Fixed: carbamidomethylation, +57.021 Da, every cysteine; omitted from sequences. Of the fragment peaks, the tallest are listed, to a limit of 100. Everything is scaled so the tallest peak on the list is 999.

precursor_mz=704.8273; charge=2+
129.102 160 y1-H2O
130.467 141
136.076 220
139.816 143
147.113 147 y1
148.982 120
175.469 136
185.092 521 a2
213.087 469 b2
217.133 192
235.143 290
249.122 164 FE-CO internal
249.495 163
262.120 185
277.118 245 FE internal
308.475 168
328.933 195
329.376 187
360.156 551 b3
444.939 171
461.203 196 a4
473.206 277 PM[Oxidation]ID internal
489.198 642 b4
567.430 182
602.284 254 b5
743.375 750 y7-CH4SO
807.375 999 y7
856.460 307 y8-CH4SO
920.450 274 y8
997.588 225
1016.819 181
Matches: {"DPFELPM[Oxidation]IDMGK": "low", "DPFELPMIDM[Oxidation]GK": "low"}
Protein's organism: Flavobacterium johnsoniae
Measured neutral mass: 1407.640 Da

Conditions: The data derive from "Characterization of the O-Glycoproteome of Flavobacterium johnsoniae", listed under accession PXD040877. The sample under study is from Flavobacterium johnsoniae UW101. Experimental condition: strain: UW101; extract: SDS-PAGE gel bands, trypsin digest. Protein digestion was performed with trypsin. Mass spectrometer: Orbitrap Fusion Lumos.